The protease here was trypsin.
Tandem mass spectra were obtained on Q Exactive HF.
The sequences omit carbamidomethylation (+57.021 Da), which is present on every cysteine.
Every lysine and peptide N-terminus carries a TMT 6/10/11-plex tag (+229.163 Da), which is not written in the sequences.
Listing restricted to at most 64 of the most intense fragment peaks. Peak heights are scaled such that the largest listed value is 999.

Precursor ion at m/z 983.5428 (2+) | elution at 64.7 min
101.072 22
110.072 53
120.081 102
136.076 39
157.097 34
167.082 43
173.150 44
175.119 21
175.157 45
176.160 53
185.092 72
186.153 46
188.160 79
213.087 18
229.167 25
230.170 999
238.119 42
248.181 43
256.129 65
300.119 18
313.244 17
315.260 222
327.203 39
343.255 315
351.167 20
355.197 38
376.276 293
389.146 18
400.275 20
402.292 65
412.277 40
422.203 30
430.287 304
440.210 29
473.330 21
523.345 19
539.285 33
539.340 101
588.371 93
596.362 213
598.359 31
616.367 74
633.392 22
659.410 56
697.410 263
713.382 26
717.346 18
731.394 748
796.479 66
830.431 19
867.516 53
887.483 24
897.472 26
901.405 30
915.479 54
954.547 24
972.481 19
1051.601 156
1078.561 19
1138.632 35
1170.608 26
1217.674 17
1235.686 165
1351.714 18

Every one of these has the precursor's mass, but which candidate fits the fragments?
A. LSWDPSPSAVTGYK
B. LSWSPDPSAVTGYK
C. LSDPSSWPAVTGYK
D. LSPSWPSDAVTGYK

LSWDPSPSAVTGYK, candidate A. A count of matched b and y ions gives 16 for A, 13 for B, 9 for C and 9 for D.

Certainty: high
Annotation:
376.276  y(1)
539.340  y(2)
596.362  y(3)
697.410  y(4)
796.479  y(5)
867.516  y(6)
954.547  y(7)
1051.601  y(8)
1138.632  y(9)
1235.686  y(10)
343.255  b(1)
430.287  b(2)
616.367  b(3)
731.394  b(4)
915.479  b(6)
1170.608  b(9)
1217.674  y(10)-18
412.277  b(2)-18
598.359  b(3)-18
713.382  b(4)-18
897.472  b(6)-18
315.260  a(1)
402.292  a(2)
588.371  a(3)
887.483  a(6)
157.097  internal PS-28
167.082  internal PS-18
185.092  internal PS
213.087  internal DP
238.119  internal PSA-18
256.129  internal PSA
300.119  internal DPS
355.197  internal PSAV
389.146  internal SWD
539.285  internal PSPSAV
136.076  immonium Y
230.170  cleaved tag